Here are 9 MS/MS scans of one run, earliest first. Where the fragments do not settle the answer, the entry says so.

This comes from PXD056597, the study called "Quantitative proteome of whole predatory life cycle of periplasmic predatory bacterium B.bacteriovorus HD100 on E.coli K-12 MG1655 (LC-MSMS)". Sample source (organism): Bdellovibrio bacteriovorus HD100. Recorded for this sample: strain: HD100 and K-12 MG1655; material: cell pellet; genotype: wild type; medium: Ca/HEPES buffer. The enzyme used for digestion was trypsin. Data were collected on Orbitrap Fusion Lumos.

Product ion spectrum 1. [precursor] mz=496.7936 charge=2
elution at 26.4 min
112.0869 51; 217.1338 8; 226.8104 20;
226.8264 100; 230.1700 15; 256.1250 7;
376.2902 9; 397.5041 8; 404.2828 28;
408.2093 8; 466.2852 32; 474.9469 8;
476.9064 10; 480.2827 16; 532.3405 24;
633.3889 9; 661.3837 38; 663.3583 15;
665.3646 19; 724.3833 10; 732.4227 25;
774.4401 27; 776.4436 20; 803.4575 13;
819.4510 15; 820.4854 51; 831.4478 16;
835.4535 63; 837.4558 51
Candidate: no confident match

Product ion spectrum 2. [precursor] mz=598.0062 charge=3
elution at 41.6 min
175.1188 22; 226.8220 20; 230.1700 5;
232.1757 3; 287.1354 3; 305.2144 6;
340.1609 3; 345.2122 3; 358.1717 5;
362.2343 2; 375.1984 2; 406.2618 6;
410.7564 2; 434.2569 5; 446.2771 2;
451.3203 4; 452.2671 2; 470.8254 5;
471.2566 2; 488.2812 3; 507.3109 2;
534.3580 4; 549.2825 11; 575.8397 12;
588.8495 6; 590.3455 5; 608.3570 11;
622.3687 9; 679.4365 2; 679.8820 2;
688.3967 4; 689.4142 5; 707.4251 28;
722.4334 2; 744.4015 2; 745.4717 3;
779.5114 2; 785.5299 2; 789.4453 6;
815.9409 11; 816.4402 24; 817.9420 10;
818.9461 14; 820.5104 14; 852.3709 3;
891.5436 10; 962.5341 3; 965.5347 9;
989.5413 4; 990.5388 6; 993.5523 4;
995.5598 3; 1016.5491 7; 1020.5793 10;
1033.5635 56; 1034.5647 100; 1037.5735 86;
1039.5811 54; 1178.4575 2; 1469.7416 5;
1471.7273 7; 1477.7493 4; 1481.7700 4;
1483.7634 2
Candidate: no peptide assigned
Part of the spectrum fits: [TMTpro]-TTTVIAER (2+), giving 175.1188: y1, 375.1984: y3, 488.2812: y4, 507.3109: b2, 608.3570: b3, 688.3967: y6, 707.4251: b4, 789.4453: y7, 820.5104: b5, 891.5436: b6

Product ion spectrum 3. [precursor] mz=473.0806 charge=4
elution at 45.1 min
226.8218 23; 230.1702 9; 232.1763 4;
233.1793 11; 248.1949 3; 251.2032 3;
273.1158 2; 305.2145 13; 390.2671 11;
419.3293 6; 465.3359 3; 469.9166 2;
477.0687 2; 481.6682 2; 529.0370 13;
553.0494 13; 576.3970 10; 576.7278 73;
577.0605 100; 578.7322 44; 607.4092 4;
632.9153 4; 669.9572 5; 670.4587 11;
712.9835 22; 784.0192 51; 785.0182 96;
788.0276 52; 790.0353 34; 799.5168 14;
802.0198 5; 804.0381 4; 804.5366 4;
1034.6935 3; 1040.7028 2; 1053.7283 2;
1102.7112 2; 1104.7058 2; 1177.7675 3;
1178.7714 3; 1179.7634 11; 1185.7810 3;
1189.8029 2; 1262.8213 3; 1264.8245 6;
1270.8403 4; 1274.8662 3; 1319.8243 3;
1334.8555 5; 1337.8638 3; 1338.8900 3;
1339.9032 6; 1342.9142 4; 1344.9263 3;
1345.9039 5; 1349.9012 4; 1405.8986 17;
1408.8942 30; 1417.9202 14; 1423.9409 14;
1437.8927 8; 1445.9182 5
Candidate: not identified

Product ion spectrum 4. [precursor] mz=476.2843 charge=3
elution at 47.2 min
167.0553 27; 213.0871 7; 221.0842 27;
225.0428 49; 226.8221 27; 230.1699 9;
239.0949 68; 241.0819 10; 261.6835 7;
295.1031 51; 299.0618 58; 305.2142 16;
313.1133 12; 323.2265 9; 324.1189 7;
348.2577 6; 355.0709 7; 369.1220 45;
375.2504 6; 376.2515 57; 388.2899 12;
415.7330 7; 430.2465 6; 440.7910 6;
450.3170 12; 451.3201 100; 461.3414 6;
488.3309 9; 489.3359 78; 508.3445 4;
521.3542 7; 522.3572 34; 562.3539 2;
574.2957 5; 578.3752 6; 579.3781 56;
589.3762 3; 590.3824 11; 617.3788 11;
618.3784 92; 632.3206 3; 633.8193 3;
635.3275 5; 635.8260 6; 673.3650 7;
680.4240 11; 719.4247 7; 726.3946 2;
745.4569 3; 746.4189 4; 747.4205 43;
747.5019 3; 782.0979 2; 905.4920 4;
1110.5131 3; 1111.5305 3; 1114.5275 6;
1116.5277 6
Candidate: [TMTpro]-ALEETGAK[TMTpro]
Probability correct: 0.95
Ions assigned: 261.6835: y2++, 305.2142: cleaved tag, 348.2577: a1, 376.2515: b1, 451.3201: y1, 461.3414: a2, 489.3359: b2, 522.3572: y2, 562.3539: y3-NH3, 579.3781: y3, 590.3824: a3, 618.3784: b3, 680.4240: y4, 719.4247: a4, 747.4205: b4, 905.4920: b6

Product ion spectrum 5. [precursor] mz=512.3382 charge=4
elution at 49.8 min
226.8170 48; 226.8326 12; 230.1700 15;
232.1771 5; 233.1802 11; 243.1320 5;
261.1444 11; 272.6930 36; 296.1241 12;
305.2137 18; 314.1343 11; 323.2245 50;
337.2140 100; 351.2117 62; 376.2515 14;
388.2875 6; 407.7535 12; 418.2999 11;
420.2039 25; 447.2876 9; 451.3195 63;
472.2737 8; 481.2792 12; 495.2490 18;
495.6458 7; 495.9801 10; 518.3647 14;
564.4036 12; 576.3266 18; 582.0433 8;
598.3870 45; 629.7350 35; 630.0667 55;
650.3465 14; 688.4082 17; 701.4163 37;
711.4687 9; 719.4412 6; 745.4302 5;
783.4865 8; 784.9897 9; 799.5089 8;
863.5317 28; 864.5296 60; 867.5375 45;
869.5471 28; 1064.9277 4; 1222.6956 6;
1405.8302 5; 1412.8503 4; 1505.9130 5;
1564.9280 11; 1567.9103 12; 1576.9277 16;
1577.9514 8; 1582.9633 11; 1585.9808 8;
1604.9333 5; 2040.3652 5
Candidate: not identified

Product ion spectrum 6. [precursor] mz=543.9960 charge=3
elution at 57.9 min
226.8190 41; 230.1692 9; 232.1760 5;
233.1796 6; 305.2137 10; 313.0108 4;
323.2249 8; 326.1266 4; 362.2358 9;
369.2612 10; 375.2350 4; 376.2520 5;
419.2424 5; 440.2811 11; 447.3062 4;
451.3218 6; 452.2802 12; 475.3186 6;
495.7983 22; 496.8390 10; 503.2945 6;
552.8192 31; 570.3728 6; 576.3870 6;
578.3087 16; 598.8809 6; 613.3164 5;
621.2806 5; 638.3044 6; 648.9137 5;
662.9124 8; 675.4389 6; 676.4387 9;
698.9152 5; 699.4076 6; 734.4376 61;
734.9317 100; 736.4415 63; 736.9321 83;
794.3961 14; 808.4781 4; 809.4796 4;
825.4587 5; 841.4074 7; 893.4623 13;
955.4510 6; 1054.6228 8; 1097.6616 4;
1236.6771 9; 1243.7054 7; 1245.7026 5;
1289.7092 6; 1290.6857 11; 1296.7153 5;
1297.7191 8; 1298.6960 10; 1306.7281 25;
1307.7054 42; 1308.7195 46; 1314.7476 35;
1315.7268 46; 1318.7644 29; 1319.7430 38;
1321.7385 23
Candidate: [TMTpro]-K[TMTpro]VGVFGQMR
Probability correct: 0.90
Ions assigned: 305.2137: cleaved tag, 369.2612: b1++, 447.3062: b3++, 496.8390: b4++, 570.3728: b5++, 598.8809: b6++, 621.2806: y5-NH3, 638.3044: y5, 662.9124: b7++, 794.3961: y7, 893.4623: y8

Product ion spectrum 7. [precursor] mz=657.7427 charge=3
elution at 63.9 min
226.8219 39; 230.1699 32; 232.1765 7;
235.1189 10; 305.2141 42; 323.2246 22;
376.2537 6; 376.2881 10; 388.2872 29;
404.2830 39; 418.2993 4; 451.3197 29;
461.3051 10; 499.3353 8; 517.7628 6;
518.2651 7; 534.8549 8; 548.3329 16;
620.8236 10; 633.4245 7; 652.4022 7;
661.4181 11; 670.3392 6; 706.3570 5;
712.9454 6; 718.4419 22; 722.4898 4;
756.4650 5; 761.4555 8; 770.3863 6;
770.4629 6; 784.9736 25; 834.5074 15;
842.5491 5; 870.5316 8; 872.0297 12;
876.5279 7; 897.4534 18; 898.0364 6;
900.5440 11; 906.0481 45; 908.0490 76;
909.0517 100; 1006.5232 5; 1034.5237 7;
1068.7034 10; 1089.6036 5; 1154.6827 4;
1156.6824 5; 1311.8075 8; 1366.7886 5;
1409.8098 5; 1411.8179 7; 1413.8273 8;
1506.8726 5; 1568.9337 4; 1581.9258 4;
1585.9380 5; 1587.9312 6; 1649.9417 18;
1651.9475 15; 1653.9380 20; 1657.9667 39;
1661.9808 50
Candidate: none found

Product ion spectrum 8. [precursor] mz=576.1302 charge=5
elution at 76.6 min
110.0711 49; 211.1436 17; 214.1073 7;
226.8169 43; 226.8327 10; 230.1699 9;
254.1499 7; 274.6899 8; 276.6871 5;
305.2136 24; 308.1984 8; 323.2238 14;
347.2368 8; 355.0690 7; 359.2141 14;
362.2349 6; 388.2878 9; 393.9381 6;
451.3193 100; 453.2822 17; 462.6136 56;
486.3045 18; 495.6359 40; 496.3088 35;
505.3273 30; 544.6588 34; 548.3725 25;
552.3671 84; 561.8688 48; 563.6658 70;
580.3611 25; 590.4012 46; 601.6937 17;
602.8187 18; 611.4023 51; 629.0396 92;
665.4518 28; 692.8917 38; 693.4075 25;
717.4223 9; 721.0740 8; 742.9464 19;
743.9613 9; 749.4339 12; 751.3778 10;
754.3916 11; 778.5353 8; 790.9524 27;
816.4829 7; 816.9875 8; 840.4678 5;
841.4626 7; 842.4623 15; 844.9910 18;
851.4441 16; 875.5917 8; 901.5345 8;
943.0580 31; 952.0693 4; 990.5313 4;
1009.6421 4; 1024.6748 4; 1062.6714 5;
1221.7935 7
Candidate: [TMTpro]-GPRPAIIIVHQWMGLGEHEK[TMTpro]
Probability correct: 0.98
Ions assigned: 110.0711: immonium H, 305.2136: cleaved tag, 308.1984: b3++, 359.2141: y3++, 362.2349: b1, 451.3193: y1, 496.3088: b11+++, 505.3273: b7++, 561.8688: b8++, 580.3611: y2, 602.8187: y8++, 611.4023: b9++, 717.4223: y3, 743.9613: b11++, 751.3778: y10-NH3++, 1009.6421: b7, 1221.7935: b9

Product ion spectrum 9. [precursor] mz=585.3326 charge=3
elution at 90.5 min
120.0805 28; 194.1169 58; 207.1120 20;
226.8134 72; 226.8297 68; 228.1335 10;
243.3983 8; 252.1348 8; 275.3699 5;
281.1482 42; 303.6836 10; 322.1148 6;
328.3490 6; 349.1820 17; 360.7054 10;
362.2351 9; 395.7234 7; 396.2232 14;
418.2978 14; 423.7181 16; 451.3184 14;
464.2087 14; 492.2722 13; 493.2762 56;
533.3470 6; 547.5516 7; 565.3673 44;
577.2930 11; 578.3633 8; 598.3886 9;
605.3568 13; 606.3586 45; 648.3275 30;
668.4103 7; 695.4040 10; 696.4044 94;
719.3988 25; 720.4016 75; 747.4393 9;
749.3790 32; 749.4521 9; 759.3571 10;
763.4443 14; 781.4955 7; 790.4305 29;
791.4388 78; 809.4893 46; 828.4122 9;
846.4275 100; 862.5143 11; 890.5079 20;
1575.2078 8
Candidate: [TMTpro]-LFMLVPTAIDSSR
Probability correct: 0.99
Ions assigned: 120.0805: immonium F, 349.1820: y3, 418.2978: b1, 423.7181: y8++, 464.2087: y4, 565.3673: b2, 577.2930: y5, 648.3275: y6, 668.4103: a3, 696.4044: b3, 749.3790: y7, 781.4955: a4, 809.4893: b4, 828.4122: y8-H2O, 846.4275: y8